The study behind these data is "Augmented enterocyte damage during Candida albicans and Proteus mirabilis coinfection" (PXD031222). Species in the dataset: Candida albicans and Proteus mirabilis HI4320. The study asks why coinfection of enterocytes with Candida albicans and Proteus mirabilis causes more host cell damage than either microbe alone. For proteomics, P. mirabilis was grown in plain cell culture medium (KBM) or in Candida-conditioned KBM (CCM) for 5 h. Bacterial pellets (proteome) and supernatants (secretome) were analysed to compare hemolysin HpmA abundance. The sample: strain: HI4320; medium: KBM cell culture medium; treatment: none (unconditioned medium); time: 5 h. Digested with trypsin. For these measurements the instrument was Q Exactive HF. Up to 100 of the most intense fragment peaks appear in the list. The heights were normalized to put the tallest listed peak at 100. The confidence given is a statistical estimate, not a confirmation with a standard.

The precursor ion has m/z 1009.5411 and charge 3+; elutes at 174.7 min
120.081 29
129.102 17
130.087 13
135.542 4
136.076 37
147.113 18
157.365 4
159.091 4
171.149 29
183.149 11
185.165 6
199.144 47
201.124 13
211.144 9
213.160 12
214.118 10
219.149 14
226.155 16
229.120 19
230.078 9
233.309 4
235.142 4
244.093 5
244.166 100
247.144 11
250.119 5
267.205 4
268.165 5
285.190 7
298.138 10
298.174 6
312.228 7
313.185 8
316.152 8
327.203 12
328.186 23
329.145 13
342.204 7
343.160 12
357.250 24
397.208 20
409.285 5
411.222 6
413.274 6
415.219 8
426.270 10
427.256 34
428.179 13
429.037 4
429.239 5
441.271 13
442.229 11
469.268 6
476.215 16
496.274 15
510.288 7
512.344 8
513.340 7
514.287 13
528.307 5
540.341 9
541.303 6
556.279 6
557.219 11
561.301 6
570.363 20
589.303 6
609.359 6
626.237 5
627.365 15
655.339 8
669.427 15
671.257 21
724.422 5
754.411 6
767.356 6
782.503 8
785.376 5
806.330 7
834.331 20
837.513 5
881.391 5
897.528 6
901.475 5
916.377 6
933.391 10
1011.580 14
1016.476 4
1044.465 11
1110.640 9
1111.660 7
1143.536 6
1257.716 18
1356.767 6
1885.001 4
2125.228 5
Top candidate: VVIDLSPLPSGGEENYVFVNDIVGGVIPK (secure, 99%)
Mods: none | Molecular formula: C139H220N32O43 | Matched intensity: 72% | Cleavages seen: 19 of 28 | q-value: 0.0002 | Protein's organism: Proteus mirabilis
What each peak is: 147.11 [y1], 244.17 [y2], 357.25 [y3], 513.34 [y5], 570.36 [y6], 669.43 [y7], 782.50 [y8], 897.53 [y9], 1011.58 [y10], 1110.64 [y11], 1257.72 [y12], 1356.77 [y13], 199.14 [b2], 312.23 [b3], 427.26 [b4], 540.34 [b5], 627.37 [b6], 724.42 [b7], 837.51 [b8], 129.10 [y1-H2O], 130.09 [y1-NH3], 226.16 [y2-H2O], 609.36 [b6-H2O], 171.15 [a2], 512.34 [a5], 183.15 [internal PL-CO], 185.17 [internal VI-CO], 201.12 [internal LS], 211.14 [internal PL], 213.16 [internal VI], 214.12 [internal VN], 219.15 [internal VF-CO], 229.12 [internal ID], 230.08 [internal ND], 244.09 [internal EN], 247.14 [internal VF], 298.14 [internal DLS-H2O], 298.17 [internal LSP], 313.19 [internal VGGV], 316.15 [internal DLS], 327.20 [internal IVGG], 328.19 [internal VID], 329.15 [internal VND], 342.20 [internal IDL], 343.16 [internal NDI], 428.18 [internal PSGGE], 441.27 [internal VIDL], 442.23 [internal VNDI], 476.22 [internal FVND], 557.22 [internal PSGGEE], 120.08 [imm(F)], 136.08 [imm(Y)]